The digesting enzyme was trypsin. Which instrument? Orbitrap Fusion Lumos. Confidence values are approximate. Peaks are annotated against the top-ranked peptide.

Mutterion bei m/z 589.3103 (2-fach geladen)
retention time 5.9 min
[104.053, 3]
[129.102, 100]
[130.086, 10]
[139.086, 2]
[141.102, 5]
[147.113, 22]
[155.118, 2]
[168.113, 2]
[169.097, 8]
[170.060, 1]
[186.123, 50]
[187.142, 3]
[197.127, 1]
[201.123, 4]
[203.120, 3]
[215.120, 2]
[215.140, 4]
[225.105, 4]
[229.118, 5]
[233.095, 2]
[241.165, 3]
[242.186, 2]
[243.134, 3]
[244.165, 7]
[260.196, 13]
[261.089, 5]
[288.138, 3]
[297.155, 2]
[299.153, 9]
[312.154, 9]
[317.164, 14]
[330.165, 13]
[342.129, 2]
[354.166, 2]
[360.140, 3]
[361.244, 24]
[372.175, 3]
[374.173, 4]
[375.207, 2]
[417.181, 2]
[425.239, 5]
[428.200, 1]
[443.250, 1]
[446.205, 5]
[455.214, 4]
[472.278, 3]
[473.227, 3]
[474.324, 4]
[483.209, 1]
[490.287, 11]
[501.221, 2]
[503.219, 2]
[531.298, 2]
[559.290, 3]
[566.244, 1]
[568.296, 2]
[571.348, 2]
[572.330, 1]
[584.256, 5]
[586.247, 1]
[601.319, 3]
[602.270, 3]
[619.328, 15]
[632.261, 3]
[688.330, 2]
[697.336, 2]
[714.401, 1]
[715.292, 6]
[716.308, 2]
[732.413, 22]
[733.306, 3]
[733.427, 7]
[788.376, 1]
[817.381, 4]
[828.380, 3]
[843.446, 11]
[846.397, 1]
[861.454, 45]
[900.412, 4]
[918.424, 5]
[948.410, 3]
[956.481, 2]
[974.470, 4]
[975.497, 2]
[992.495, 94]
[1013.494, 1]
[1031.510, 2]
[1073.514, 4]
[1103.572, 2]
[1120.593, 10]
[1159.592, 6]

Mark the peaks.
y(1) +K at 147.113, y(2) +I at 260.196, y(3) +T at 361.244, y(4) +E at 490.287, y(5) +E at 619.328, y(6) +L at 732.413, y(7) +E at 861.454, y(8) +M at 992.495, y(9) +K at 1120.593, b(2) +GK at 186.123, b(3) +M at 317.164, b(4) +E at 446.205, b(5) +L at 559.290, b(6) +E at 688.330, b(7) +E at 817.381, b(8) +T at 918.424, b(9) +I at 1031.510, y(1)-H2O at 129.102, y(1)-NH3 at 130.086, y(2)-H2O at 242.186, y(4)-H2O at 472.278, y(5)-H2O at 601.319, y(6)-H2O at 714.401, y(7)-H2O at 843.446, y(9)-NH3 at 1103.572, b(2)-H2O at 168.113, b(2)-NH3 at 169.097, b(3)-H2O at 299.153, b(4)-H2O at 428.200, b(8)-H2O at 900.412, b(9)-H2O at 1013.494, a(5) at 531.298, int TI-CO at 187.142, int TI-H2O at 197.127, int TI at 215.140, int ME-CO at 233.095, int EL at 243.134, int ME at 261.089, int EET-H2O at 342.129, int ELE-H2O at 354.166, int EET at 360.140, int ELE at 372.175, int MEL at 374.173, int ELEE at 501.221, int MELE at 503.219, imm M at 104.053

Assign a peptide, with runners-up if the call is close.
GKMELEETIK
ID confidence: 99%
Alternative assignments: nothing close

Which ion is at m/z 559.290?
At m/z 559.290 the ion is b(5), which denotes the first 5 residues (GKMEL), charge 1+.

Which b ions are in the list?
b2, b3, b4, b5, b6, b7, b8 and b9.

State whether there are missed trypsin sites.
Number missed: 1, directly after K2.